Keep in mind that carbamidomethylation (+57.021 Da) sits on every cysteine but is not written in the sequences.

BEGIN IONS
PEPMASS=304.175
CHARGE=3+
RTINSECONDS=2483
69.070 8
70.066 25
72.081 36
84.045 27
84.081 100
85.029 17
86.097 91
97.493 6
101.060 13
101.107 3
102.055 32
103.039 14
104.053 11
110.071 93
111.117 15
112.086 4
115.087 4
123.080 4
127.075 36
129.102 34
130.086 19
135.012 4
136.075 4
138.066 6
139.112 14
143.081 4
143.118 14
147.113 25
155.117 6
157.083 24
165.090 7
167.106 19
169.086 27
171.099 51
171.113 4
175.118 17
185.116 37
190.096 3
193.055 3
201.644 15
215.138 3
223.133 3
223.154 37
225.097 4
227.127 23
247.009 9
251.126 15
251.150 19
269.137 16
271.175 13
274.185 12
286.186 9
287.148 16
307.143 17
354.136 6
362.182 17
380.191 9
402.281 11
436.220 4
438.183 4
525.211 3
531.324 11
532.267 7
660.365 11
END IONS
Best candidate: HIEEVRK (0.95)
Chemical formula: C39H67N13O12 | Cleavages seen: 4 of 6 | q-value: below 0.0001 | From protein: Stathmin (EGK_00403, G7MHQ3) | Position in protein: 128-134 | Measured neutral mass: 909.503 Da
Interpreted peaks:
- y1 +K, 147.113
- y3 +VR, 402.281
- y3++, 201.644
- y4 +E, 531.324
- y5 +E, 660.365
- b2 +HI, 251.150
- b3 +E, 380.191
- y1-H2O, 129.102
- y1-NH3, 130.086
- y2-NH3, 286.186
- b3-H2O, 362.182
- a2, 223.154
- immonium V, 72.081
- immonium E-H2O, 84.045
- immonium K-NH3, 84.081
- immonium L/I, 86.097
- immonium K, 101.107
- immonium E, 102.055
- immonium H, 110.071
- immonium R-NH3, 112.086

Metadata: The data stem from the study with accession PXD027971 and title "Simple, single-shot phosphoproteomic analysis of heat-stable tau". Organisms in this study: Macaca mulatta and Rattus norvegicus. Conditions of this sample: material: dorsolateral prefrontal cortex; time: 25.3 years of age; age group: aged; extract: heat-stable fraction, total lysate (unenriched). Digestion: trypsin. The mass spectrometer used for acquisition was Q Exactive.